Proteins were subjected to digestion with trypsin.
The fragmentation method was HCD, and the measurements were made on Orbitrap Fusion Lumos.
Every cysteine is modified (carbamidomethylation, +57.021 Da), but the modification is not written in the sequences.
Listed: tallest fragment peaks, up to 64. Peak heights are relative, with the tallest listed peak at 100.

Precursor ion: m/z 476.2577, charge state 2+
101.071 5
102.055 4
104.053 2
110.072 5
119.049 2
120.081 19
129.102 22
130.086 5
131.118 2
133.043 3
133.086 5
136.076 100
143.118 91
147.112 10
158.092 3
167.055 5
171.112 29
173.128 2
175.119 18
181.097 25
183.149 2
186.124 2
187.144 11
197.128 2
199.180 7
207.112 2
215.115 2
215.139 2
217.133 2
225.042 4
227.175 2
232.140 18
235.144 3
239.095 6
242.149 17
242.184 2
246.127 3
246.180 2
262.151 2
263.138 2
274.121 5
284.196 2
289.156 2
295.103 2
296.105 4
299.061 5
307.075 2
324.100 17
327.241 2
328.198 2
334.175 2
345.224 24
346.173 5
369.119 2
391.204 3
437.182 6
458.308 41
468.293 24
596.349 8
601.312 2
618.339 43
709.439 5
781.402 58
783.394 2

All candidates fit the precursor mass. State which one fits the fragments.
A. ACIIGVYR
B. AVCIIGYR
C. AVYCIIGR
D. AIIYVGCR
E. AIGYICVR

The peptide is AVYCIIGR (C). How many b and y ions does each candidate match? 1 for A, 4 for B, 9 for C, 2 for D and 2 for E.

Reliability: 99%
Annotated peaks: immonium C(cam) = 133.043 | immonium Y = 136.076 | a2 = 143.118 | y1-NH3 = 158.092 | b2 = 171.112 | y1 = 175.119 | internal II-CO = 199.180 | y2-NH3 = 215.115 | internal II = 227.175 | y2 = 232.140 | internal VY-CO = 235.144 | internal CI-CO = 246.127 | internal VY = 263.138 | internal CI = 274.121 | internal IIG = 284.196 | internal YC-CO = 296.105 | internal YC = 324.100 | y3-NH3 = 328.198 | b3 = 334.175 | y3 = 345.224 | y6^2 = 391.204 | internal YCI = 437.182 | y4 = 458.308 | y5-NH3 = 601.312 | y5 = 618.339 | y6 = 781.402